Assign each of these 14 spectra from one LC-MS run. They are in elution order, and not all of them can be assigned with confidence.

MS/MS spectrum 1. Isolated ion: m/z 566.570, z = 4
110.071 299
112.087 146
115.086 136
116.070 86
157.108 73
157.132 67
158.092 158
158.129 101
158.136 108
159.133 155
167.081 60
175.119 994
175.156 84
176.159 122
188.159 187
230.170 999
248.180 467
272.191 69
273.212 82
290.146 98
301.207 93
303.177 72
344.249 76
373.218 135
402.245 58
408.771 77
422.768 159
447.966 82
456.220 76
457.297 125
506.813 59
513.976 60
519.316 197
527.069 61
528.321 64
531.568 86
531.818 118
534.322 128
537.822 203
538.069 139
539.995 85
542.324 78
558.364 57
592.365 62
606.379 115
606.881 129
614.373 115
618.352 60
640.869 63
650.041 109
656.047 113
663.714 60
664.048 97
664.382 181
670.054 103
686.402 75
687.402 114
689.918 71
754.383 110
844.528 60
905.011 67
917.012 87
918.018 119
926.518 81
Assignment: (tmt)-AGK(tmt)EPAK(tmt)PS(ph)PSRDR
Conf.: tentative, 45%
Other possibilities: (tmt)-AGK(tmt)EPAK(tmt)PSPS(ph)RDR, tentative, 45%
The doubt is over which residue is modified.
Observed mass: 2262.251 Da
Peaks accounted for for the leading candidate: 112.087 is immonium R-NH3 | 157.108 is y1-H2O | 158.092 is y1-NH3 | 175.119 is y1 | 230.170 is tag ion | 273.212 is a1 | 290.146 is y2 | 301.207 is b1 | 422.768 is b4++ | 456.220 is internal PSRD | 457.297 is b7+++ | 506.813 is b6++ | 844.528 is b4

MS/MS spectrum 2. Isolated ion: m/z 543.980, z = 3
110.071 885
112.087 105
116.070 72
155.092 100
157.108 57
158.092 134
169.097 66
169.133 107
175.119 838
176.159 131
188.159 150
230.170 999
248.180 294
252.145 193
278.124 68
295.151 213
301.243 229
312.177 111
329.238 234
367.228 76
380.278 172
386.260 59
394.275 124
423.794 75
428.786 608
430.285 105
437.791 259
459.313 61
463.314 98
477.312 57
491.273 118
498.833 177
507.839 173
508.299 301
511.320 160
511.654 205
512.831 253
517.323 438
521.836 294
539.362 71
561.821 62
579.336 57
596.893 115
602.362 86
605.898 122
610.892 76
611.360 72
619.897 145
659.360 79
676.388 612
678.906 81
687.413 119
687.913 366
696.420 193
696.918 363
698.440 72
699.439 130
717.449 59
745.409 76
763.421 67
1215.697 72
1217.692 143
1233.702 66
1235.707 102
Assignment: (tmt)-VTK(tmt)S(ph)PAPVHR
Conf.: confident, 99%
Other possibilities: none found
Chemical formula: C64[13C]8H123N18[15N]2O20P
Matched intensity: 57%
Observed mass: 1628.918 Da
Stretches of unproven order: P7-V8
Peaks accounted for: 110.071 is immonium H | 112.087 is immonium R-NH3 | 157.108 is y1-H2O | 158.092 is y1-NH3 | 169.097 is internal PA | 175.119 is y1 | 230.170 is tag ion | 295.151 is y2-NH3 | 301.243 is a1 | 312.177 is y2 | 329.238 is b1 | 394.275 is b3++ | 428.786 is b4-H3PO4++ | 430.285 is b2 | 459.313 is internal TK(tmt) | 477.312 is b5-H3PO4++ | 491.273 is y4-NH3 | 508.299 is y4 | 511.320 is prec-H3PO4+++ | 511.654 is prec-H3PO4+++ 13C | 512.831 is b6-H3PO4++ | 561.821 is b6++ | 579.336 is y5 | 602.362 is y9-H3PO4++ | 610.892 is b8-H3PO4++ | 659.360 is y6-NH3 | 676.388 is y6 | 745.409 is y7-H3PO4

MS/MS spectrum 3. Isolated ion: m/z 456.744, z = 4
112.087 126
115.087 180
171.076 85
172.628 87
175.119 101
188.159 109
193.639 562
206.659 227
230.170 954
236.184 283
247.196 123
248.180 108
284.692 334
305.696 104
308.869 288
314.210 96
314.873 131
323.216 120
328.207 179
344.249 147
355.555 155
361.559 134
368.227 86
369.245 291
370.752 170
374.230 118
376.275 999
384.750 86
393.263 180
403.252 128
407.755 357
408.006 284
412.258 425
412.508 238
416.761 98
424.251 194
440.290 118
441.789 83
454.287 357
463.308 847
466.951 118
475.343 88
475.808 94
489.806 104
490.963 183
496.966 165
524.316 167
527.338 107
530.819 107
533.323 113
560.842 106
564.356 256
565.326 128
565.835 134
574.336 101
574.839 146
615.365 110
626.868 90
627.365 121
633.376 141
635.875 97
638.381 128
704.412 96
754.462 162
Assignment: (tmt)-RLS(ph)SLRAS(ph)TSK(tmt)
Conf.: fairly confident, 85%
Other possibilities: (tmt)-RLS(ph)SLRAST(ph)SK(tmt), doubtful, 10%
The doubt is over which residue is modified.
Chemical formula: C65[13C]8H134N20[15N]2O27P2
Matched intensity: 37%
Observed mass: 1822.947 Da
Stretches of unproven order: L2-S8
Peaks accounted for for the leading candidate: 112.087 is immonium R-NH3 | 193.639 is b1++ | 230.170 is tag ion | 284.692 is b3-H3PO4++ | 328.207 is b4-H3PO4++ | 376.275 is y1 | 384.750 is b5-H3PO4++ | 463.308 is y2 | 530.819 is y8-H3PO4++ | 564.356 is y3 | 633.376 is y4-H3PO4 | 704.412 is y5-H3PO4

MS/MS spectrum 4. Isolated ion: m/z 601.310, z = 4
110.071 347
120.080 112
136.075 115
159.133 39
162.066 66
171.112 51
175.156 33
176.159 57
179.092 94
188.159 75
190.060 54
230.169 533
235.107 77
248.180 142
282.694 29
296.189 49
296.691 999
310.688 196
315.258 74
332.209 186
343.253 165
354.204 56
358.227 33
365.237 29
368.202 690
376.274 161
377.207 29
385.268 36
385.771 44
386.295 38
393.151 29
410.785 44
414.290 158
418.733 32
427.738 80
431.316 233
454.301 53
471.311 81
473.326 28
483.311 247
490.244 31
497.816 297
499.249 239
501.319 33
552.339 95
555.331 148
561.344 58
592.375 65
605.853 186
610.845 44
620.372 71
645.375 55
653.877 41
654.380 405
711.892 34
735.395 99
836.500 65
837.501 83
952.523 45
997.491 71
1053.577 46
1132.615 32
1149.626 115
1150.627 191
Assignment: (tmt)-IAS(ph)HDFDPTDSSSK(tmt)K(tmt)
Conf.: confident, 99%
Other possibilities: none found
Chemical formula: C93[13C]12H168N22[15N]3O36P
Matched intensity: 54%
Observed mass: 2401.211 Da
Stretches of unproven order: S3-F6, S13-K14
Peaks accounted for: 110.071 is immonium H | 120.080 is immonium F | 230.169 is tag ion | 310.688 is b4-H3PO4++ | 315.258 is a1 | 343.253 is b1 | 368.202 is b5-H3PO4++ | 376.274 is y1 | 386.295 is a2 | 410.785 is y3++ | 414.290 is b2 | 454.301 is y4++ | 483.311 is b3-H3PO4 | 497.816 is y5++ | 499.249 is b7-H3PO4++ | 555.331 is y6++ | 605.853 is y7++ | 620.372 is b4-H3PO4 | 645.375 is y8-H2O++ | 654.380 is y8++ | 711.892 is y9++ | 735.395 is b5-H3PO4 | 997.491 is b7-H3PO4

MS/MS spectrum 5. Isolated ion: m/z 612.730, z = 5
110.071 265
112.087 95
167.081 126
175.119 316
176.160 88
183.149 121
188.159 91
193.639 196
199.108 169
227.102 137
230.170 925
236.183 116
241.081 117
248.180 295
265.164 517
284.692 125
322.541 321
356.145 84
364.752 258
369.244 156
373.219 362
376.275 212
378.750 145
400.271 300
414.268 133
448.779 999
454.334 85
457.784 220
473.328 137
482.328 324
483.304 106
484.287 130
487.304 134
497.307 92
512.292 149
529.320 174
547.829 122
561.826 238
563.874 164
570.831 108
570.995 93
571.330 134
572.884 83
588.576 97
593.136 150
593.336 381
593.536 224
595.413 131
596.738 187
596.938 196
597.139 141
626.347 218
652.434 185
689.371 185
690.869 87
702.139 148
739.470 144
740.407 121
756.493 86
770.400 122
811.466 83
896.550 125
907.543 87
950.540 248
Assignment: (tmt)-RILGSAS(ph)PEEEQEK(tmt)PILDRPTR
Conf.: confident, 99%
Other possibilities: none found
Chemical formula: C123[13C]8H222N35[15N]2O44P
Matched intensity: 61%
Observed mass: 3058.614 Da
Stretches of unproven order: I2-S5, P8-E10, E11-K14, P15-D18, P20-T21
Peaks accounted for: 112.087 is immonium R-NH3 | 175.119 is y1 | 193.639 is b1++ | 199.108 is internal PT | 227.102 is internal PE | 230.170 is tag ion | 265.164 is y4++ | 356.145 is internal PEE | 373.219 is y3 | 378.750 is b5++ | 414.268 is b6++ | 448.779 is b7-H3PO4++ | 482.328 is b2-NH3 | 484.287 is y8++ | 487.304 is internal EK(tmt) | 497.307 is b8-H3PO4++ | 512.292 is y4-NH3 | 529.320 is y4 | 561.826 is b9-H3PO4++ | 570.995 is y12+++ | 571.330 is y12+++ 13C | 593.136 is prec-H3PO4^5 | 593.336 is prec-H3PO4^5 13C | 593.536 is prec-H3PO4^5 13C2 | 595.413 is b3-NH3 | 652.434 is b4-NH3 | 689.371 is y15+++ | 690.869 is b11-H3PO4++ | 739.470 is b5-NH3 | 740.407 is y6-NH3 | 756.493 is b5 | 896.550 is b7-H3PO4 | 950.540 is y8-NH3

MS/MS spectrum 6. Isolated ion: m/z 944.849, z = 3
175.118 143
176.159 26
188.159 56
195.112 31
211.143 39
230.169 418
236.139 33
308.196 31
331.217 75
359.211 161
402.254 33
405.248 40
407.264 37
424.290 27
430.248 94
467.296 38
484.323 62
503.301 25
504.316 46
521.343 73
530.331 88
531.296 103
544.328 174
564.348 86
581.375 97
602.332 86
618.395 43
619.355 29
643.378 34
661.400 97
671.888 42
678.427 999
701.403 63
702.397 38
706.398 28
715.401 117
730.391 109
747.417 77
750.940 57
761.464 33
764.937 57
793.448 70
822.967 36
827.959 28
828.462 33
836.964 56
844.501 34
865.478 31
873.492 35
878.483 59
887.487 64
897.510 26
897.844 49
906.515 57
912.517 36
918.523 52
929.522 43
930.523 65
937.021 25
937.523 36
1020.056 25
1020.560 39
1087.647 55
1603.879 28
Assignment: (tmt)-EATAQK(tmt)PTGSVGSTVTT(ph)PPPLVR
Conf.: fairly confident, 85%
Other possibilities: (tmt)-EATAQK(tmt)PTGSVGSTVT(ph)TPPPLVR, doubtful, 10%
The doubt is over which residue is modified.
Chemical formula: C115[13C]8H209N30[15N]2O41P
Matched intensity: 77%
Observed mass: 2831.525 Da
Stretches of unproven order: P7-T8, T16-T17, P20-V22
Peaks accounted for for the leading candidate: 175.118 is y1 | 195.112 is internal PP | 211.143 is internal PL | 230.169 is tag ion | 308.196 is internal PPL | 331.217 is a1 | 359.211 is b1 | 402.254 is a2 | 405.248 is internal PPPL | 407.264 is internal PPLV | 430.248 is b2 | 467.296 is y4-NH3 | 484.323 is y4 | 503.301 is a3 | 504.316 is internal PPPLV | 531.296 is b3 | 544.328 is b6++ | 564.348 is y5-NH3 | 581.375 is y5 | 602.332 is b4 | 643.378 is b8++ | 661.400 is y6-NH3 | 671.888 is b9++ | 678.427 is y6 | 702.397 is a5 | 706.398 is b10-H2O++ | 715.401 is b10++ | 730.391 is b5 | 761.464 is y7-H3PO4 | 764.937 is b11++ | 793.448 is b12++ | 827.959 is b13-H2O++ | 828.462 is b13-H2O++ 13C | 836.964 is b13++ | 878.483 is b14-H2O++ | 887.487 is b14++ | 937.021 is b15++ | 937.523 is b15++ 13C | 1087.647 is b6

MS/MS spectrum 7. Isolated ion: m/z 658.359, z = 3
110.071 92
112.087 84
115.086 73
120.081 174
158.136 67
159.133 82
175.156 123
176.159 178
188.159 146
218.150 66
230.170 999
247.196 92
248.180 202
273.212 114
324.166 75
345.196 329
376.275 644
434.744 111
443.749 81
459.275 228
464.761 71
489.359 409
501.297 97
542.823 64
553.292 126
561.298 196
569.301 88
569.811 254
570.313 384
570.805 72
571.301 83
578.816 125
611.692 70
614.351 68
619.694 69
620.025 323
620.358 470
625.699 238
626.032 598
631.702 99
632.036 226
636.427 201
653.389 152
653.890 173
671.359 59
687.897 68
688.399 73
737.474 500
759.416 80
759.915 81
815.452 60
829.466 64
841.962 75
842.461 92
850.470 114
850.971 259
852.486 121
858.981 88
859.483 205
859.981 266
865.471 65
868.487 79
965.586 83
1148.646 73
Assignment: (tmt)-DRS(ph)PSRLDTFLK(tmt)
Conf.: leaning, 80%
Other possibilities: (tmt)-DRSPS(ph)RLDTFLK(tmt), doubtful, 10%; (tmt)-DRSPSRLDT(ph)FLK(tmt), doubtful, 5%
The doubt is over which residue is modified.
Observed mass: 1972.055 Da
Peaks accounted for for the leading candidate: 112.087 is immonium R-NH3 | 120.081 is immonium F | 230.170 is tag ion | 345.196 is b1 | 376.275 is y1 | 489.359 is y2 | 501.297 is b2 | 569.301 is internal PSRLD | 569.811 is b8-H3PO4++ | 570.313 is b3-H3PO4 | 625.699 is prec-H3PO4+++ | 636.427 is y3 | 653.389 is y9++ | 653.890 is y9++ 13C | 687.897 is y10-H3PO4++ | 688.399 is y10-H3PO4++ 13C | 737.474 is y4 | 965.586 is y6

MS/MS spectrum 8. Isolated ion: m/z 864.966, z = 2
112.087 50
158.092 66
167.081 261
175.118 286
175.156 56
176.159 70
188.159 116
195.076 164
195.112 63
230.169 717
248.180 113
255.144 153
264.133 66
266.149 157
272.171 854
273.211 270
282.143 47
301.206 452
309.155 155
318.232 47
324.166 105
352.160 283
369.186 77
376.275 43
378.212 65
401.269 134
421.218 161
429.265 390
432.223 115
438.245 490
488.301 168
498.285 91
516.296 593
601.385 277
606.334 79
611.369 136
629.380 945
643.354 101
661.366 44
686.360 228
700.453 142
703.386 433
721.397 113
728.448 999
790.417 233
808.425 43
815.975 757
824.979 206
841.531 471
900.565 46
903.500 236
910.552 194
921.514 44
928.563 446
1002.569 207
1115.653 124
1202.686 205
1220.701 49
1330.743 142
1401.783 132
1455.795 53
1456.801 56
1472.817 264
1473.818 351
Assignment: (tmt)-AQSLVISPPAPS(ph)PR
Conf.: confident, 99%
Other possibilities: none found
Chemical formula: C71[13C]4H127N19[15N]O24P
Matched intensity: 76%
Observed mass: 1727.917 Da
Stretches of unproven order: P8-S12
Peaks accounted for: 112.087 is immonium R-NH3 | 158.092 is y1-NH3 | 175.118 is y1 | 195.112 is internal PP | 230.169 is tag ion | 255.144 is y2-NH3 | 264.133 is internal SPP-H2O | 266.149 is internal PPA | 272.171 is y2 | 273.211 is a1 | 282.143 is internal SPP | 301.206 is b1 | 401.269 is a2 | 429.265 is b2 | 438.245 is y4-H3PO4 | 488.301 is a3 | 498.285 is b3-H2O | 516.296 is b3 | 601.385 is a4 | 606.334 is y6-H3PO4 | 611.369 is b4-H2O | 629.380 is b4 | 700.453 is a5 | 703.386 is y7-H3PO4 | 728.448 is b5 | 790.417 is y8-H3PO4 | 815.975 is prec-H3PO4++ | 841.531 is b6 | 900.565 is a7 | 903.500 is y9-H3PO4 | 910.552 is b7-H2O | 928.563 is b7 | 1002.569 is y10-H3PO4 | 1115.653 is y11-H3PO4 | 1202.686 is y12-H3PO4 | 1330.743 is y13-H3PO4

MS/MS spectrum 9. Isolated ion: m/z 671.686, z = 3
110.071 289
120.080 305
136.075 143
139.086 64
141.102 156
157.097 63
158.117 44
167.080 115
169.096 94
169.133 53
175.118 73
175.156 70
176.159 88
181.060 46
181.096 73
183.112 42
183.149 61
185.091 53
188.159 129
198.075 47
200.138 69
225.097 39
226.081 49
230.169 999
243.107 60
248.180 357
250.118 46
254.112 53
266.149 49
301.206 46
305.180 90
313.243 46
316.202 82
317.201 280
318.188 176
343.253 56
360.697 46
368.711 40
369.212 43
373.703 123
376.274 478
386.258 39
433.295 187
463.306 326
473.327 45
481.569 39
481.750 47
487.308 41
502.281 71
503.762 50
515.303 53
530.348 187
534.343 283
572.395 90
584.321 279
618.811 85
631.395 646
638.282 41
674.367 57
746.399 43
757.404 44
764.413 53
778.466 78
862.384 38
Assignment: (tmt)-SPTS(ph)PTQNLFPASK(tmt)
Conf.: fairly confident, 95%
Other possibilities: none found
Chemical formula: C81[13C]8H144N19[15N]2O29P
Matched intensity: 49%
Observed mass: 2012.036 Da
Stretches of unproven order: P2-T3, S4-L9
Peaks accounted for: 120.080 is immonium F | 230.169 is tag ion | 316.202 is y4++ | 317.201 is b1 | 376.274 is y1 | 386.258 is a2 | 463.306 is y2 | 487.308 is a3 | 515.303 is b3 | 534.343 is y3 | 584.321 is b4-H3PO4 | 631.395 is y4 | 778.466 is y5 | 862.384 is b6-H2O

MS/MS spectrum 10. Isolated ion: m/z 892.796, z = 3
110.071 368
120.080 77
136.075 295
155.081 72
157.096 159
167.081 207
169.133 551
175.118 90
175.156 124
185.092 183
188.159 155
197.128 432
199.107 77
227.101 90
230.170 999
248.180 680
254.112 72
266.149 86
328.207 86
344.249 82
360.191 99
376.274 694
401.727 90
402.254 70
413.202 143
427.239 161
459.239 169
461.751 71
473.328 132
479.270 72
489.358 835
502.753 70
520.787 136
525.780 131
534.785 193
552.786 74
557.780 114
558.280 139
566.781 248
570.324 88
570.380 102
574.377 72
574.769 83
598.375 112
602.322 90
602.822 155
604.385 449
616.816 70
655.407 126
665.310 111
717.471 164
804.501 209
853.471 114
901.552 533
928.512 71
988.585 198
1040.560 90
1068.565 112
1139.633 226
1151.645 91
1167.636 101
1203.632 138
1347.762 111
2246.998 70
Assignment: (tmt)-RSLS(ph)M(ox)DSQVPVYSPSIDLK(tmt)
Conf.: leaning, 65%
Other possibilities: (tmt)-RS(ph)LSM(ox)DSQVPVYSPSIDLK(tmt), doubtful, 35%
The doubt is over which residue is modified.
Observed mass: 2675.366 Da
Peaks accounted for for the leading candidate: 136.075 is immonium Y | 230.170 is tag ion | 328.207 is b4-H3PO4++ | 360.191 is internal PVY | 376.274 is y1 | 401.727 is b5-H3PO4++ | 413.202 is internal PSID | 459.239 is b6-H3PO4++ | 489.358 is y2 | 502.753 is b7-H3PO4++ | 566.781 is b8-H3PO4++ | 604.385 is y3 | 655.407 is b4-H3PO4 | 665.310 is b9++ | 717.471 is y4 | 804.501 is y5 | 901.552 is y6 | 988.585 is y7 | 1151.645 is y8 | 1347.762 is y10

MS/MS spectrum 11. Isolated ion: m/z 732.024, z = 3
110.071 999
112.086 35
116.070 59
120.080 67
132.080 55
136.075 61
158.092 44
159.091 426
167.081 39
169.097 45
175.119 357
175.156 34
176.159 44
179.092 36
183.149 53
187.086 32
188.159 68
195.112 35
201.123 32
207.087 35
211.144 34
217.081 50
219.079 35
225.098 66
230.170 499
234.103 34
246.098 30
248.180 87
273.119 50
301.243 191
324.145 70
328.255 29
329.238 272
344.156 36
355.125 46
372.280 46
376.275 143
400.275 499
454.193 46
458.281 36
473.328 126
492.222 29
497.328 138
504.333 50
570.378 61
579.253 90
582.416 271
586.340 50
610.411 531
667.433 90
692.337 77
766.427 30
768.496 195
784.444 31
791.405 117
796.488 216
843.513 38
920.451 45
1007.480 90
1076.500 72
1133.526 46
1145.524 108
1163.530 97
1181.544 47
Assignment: (tmt)-VAPLWHSS(ph)SEVISMADR
Conf.: leaning, 65%
Other possibilities: (tmt)-VAPLWHS(ph)SSEVISMADR, doubtful, 30%
The doubt is over which residue is modified.
Observed mass: 2193.050 Da
Peaks accounted for for the leading candidate: 110.071 is immonium H | 112.086 is immonium R-NH3 | 158.092 is y1-NH3 | 159.091 is immonium W | 169.097 is internal AP | 175.119 is y1 | 183.149 is internal PL-CO | 201.123 is internal IS | 207.087 is internal HS-H2O | 211.144 is internal PL | 217.081 is internal SE | 219.079 is internal SM | 225.098 is internal HS | 230.170 is tag ion | 273.119 is y2-NH3 | 301.243 is a1 | 324.145 is internal WH | 329.238 is b1 | 344.156 is y3-NH3 | 372.280 is a2 | 400.275 is b2 | 492.222 is y4 | 497.328 is b3 | 579.253 is y5 | 582.416 is a4 | 610.411 is b4 | 692.337 is y6 | 768.496 is a5 | 791.405 is y7 | 796.488 is b5 | 920.451 is y8 | 1007.480 is y9 | 1076.500 is y10-H3PO4 | 1163.530 is y11-H3PO4

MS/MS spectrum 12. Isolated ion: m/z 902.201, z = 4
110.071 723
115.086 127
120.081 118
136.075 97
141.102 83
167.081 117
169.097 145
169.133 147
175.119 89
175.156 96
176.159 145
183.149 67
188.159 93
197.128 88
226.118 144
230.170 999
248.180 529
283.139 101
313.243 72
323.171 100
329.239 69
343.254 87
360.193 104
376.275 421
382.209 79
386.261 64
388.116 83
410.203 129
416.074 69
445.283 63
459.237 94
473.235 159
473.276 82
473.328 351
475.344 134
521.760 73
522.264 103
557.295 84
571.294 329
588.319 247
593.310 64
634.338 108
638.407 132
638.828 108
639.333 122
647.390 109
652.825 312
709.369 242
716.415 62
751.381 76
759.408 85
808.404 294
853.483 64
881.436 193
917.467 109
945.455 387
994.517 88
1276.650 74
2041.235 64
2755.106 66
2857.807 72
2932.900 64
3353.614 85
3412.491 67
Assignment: (tmt)-VSGDYGHPVYIVQEM(ox)PPQSPANIY(ph)YK(tmt)V
Conf.: fairly confident, 95%
Other possibilities: none found
Chemical formula: C157[13C]8H248N35[15N]2O49PS
Matched intensity: 55%
Observed mass: 3604.775 Da
Stretches of unproven order: S2-D4, V12-S19, P20-N22, K26-V27
Peaks accounted for: 110.071 is immonium H | 136.075 is immonium Y | 230.170 is tag ion | 283.139 is internal PAN | 323.171 is internal PPQ | 329.239 is b1 | 360.193 is internal PVY | 410.203 is internal PPQS | 473.235 is b7++ | 473.276 is internal PVYI | 475.344 is y2 | 521.760 is b8++ | 571.294 is b9++ | 588.319 is b4 | 638.407 is y3 | 638.828 is y8++ | 639.333 is y8++ 13C | 652.825 is b10++ | 709.369 is b11++ | 751.381 is b5 | 808.404 is b6 | 881.436 is y4 | 917.467 is a7 | 945.455 is b7 | 994.517 is y5 | 1276.650 is y8

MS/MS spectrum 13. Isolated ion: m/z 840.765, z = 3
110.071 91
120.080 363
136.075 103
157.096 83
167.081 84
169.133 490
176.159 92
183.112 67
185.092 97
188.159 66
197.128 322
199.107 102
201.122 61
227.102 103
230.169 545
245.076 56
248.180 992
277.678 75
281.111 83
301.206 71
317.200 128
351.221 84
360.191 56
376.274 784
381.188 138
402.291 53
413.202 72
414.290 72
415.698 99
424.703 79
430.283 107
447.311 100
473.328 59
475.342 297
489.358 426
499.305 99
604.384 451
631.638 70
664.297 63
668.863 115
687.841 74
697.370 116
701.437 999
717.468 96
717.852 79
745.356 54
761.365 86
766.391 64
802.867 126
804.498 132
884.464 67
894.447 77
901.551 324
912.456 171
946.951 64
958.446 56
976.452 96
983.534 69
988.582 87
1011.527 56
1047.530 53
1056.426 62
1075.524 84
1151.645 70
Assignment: (tmt)-SLS(ph)M(ox)DSQVPVYSPSIDLK(tmt)
Conf.: confident, 99%
Other possibilities: none found
Chemical formula: C102[13C]8H181N22[15N]2O38PS
Matched intensity: 37%
Observed mass: 2519.273 Da
Stretches of unproven order: S3-V10
Peaks accounted for: 136.075 is immonium Y | 230.169 is tag ion | 317.200 is b1 | 360.191 is internal PVY | 376.274 is y1 | 402.291 is a2 | 413.202 is internal PSID | 430.283 is b2 | 489.358 is y2 | 499.305 is b3-H3PO4 | 604.384 is y3 | 717.468 is y4 | 761.365 is b5-H3PO4 | 804.498 is y5 | 901.551 is y6 | 976.452 is b7-H3PO4 | 988.582 is y7 | 1056.426 is b7-H2O | 1075.524 is b8-H3PO4 | 1151.645 is y8

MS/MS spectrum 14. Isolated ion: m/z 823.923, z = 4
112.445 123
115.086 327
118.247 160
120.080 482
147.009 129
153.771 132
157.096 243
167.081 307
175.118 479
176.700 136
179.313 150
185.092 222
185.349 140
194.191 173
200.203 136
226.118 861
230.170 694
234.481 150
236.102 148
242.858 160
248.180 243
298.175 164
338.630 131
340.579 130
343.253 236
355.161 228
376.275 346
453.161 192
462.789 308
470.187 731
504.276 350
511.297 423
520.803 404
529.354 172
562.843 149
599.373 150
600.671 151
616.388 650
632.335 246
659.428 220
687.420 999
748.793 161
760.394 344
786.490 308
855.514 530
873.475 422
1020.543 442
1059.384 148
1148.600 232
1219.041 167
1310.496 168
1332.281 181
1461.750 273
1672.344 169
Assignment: (tmt)-LVSSAVS(ph)PSIIPQEDPSQQFLQQSLER
Conf.: fairly confident, 95%
Other possibilities: none found
Chemical formula: C138[13C]4H232N36[15N]O50P
Matched intensity: 51%
Observed mass: 3291.663 Da
Stretches of unproven order: V2-S3, S7-Q18, S24-E26
Peaks accounted for: 120.080 is immonium F | 175.118 is y1 | 230.170 is tag ion | 298.175 is internal PSI | 343.253 is b1 | 355.161 is internal PQE | 470.187 is internal PQED | 504.276 is y4 | 529.354 is b3 | 616.388 is b4 | 632.335 is y5 | 659.428 is a5 | 687.420 is b5 | 760.394 is y6 | 786.490 is b6 | 855.514 is b7-H3PO4 | 873.475 is y7 | 1020.543 is y8 | 1148.600 is y9

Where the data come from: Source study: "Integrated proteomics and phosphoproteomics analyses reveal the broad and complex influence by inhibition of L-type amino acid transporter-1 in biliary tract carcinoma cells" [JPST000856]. Species sampled: Homo sapiens. Experimental condition: strain: KKU-213; material: biliary tract cancer cells; extract: IMAC phosphopeptide enrichment. Digestion protease: trypsin. Mass spectrometer used: Q Exactive.